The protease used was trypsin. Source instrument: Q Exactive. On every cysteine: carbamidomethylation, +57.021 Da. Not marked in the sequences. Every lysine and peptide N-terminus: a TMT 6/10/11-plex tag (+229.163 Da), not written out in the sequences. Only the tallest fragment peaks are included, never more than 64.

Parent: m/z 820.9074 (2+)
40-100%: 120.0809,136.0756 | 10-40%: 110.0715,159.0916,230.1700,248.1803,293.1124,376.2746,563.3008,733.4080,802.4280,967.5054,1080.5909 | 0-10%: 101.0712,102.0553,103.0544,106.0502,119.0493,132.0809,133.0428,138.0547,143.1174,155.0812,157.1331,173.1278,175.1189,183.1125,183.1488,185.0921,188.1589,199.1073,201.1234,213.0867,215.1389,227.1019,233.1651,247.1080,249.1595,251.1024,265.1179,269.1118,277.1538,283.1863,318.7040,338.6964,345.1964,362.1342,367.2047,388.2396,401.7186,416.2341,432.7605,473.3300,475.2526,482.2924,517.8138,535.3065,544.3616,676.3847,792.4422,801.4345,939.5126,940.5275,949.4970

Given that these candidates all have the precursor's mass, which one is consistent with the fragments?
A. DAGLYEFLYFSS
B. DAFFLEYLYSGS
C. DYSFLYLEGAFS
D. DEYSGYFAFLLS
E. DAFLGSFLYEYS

E.

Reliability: confident
Identified fragments:
m/z 102.0553: immonium E
m/z 106.0502: y1
m/z 120.0809: immonium F
m/z 136.0756: immonium Y
m/z 230.1700: tag ion
m/z 249.1595: int. LY-CO
m/z 251.1024: y2-H2O
m/z 265.1179: int. YE-CO
m/z 269.1118: y2
m/z 277.1538: int. LY
m/z 293.1124: int. YE
m/z 345.1964: b1
m/z 388.2396: a2
m/z 416.2341: b2
m/z 535.3065: a3
m/z 563.3008: b3
m/z 676.3847: b4
m/z 733.4080: b5
m/z 802.4280: b6-H2O
m/z 939.5126: a7
m/z 949.4970: b7-H2O
m/z 967.5054: b7
m/z 1080.5909: b8